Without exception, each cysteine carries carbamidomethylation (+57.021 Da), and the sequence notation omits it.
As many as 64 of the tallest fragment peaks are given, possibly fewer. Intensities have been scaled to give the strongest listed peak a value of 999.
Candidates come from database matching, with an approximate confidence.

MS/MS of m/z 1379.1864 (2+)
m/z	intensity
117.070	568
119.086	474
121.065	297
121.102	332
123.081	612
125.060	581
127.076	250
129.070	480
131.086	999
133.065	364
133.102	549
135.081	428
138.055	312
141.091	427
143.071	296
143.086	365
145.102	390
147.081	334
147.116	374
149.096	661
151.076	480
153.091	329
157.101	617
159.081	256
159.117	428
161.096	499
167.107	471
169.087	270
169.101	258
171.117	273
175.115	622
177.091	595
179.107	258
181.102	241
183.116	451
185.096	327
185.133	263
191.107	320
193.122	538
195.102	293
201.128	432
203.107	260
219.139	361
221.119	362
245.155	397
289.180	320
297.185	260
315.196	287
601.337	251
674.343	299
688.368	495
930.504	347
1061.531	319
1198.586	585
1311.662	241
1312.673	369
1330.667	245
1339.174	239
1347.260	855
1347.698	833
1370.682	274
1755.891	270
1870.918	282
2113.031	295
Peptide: unidentified
Neutral mass: 2756.358 Da

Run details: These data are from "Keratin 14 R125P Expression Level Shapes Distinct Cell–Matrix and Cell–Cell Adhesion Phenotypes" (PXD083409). The sample comes from Homo sapiens. Digestion: trypsin. Acquired on Q Exactive HF.